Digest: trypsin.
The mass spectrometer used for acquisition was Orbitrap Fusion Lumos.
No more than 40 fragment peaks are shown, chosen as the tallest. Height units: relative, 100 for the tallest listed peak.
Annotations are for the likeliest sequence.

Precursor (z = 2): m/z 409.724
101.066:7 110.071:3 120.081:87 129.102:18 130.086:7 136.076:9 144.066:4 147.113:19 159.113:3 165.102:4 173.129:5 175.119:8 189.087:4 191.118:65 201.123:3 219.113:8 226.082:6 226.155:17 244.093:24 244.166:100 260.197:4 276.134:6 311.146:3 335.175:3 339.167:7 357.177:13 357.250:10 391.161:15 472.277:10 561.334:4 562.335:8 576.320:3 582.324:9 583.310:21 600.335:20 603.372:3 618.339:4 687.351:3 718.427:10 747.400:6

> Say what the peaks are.
147.113 = y(1) | 244.166 = y(2) | 357.250 = y(3) | 472.277 = y(4) | 600.335 = y(5) | 747.400 = y(6) | 219.113 = b(2) | 129.102 = y(1)-H2O | 130.086 = y(1)-NH3 | 226.155 = y(2)-H2O | 582.324 = y(5)-H2O | 583.310 = y(5)-NH3 | 191.118 = a(2) | 244.093 = QD internal | 276.134 = FQ internal | 357.177 = QDI internal | 391.161 = FQD internal | 120.081 = imm. F

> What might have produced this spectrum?
AFQDIPK - 0.99

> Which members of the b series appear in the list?
b2.